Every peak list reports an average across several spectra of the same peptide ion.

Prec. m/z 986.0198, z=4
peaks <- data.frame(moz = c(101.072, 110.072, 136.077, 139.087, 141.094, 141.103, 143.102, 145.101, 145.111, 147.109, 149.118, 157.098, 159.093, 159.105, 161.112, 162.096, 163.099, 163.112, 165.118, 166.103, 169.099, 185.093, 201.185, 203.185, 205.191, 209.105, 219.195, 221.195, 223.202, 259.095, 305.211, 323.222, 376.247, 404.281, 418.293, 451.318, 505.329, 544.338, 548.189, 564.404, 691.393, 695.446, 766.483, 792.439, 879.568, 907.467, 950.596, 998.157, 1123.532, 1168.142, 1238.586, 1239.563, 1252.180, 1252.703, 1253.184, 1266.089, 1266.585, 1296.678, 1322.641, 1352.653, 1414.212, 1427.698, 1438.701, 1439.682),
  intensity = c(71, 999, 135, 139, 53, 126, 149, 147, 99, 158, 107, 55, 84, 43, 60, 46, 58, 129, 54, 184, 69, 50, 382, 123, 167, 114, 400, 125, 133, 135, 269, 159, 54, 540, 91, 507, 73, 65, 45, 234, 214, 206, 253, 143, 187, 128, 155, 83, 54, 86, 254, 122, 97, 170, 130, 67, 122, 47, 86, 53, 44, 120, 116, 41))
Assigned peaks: imm(H) = 110.072; internal-PA-CO = 141.103; internal-SP-CO = 157.098; imm(W) = 159.093; internal-PA = 169.099; internal-SP = 185.093; internal-HA = 209.105; tag ion = 305.211; b1+ = 404.281; y1+ = 451.318; b2+ = 505.329; y7++ = 544.338; y2+ = 564.404; b4+ = 691.393; y3+ = 695.446; y4+ = 766.483; b5+ = 792.439; y5+ = 879.568; b6+ = 907.467; y6+ = 950.596; b8+ = 1123.532; y18++ = 1168.142; b9+ = 1238.586; y20++ = 1252.180; b21++ = 1266.089; b21++ iso1 = 1266.585; b22++ = 1322.641; b24++ = 1427.698; b11+ = 1438.701; b11+ iso1 = 1439.682
Top hit: (+304.21)-VTGETN(+0.98)TDDLSPAPDAWSRPDIPLHALAMLK(+304.21)
Estimated probability: 99%
Other candidates: -
Monoisotopic mass: 3940.0502 Da; Explained intensity: 57%; Backbone bonds with an ion: 18 of 30; Protein match: Aconitate hydratase B (acnB, P36683); Residues: 173-203

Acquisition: Source organism: Escherichia coli. The fragmentation method was HCD.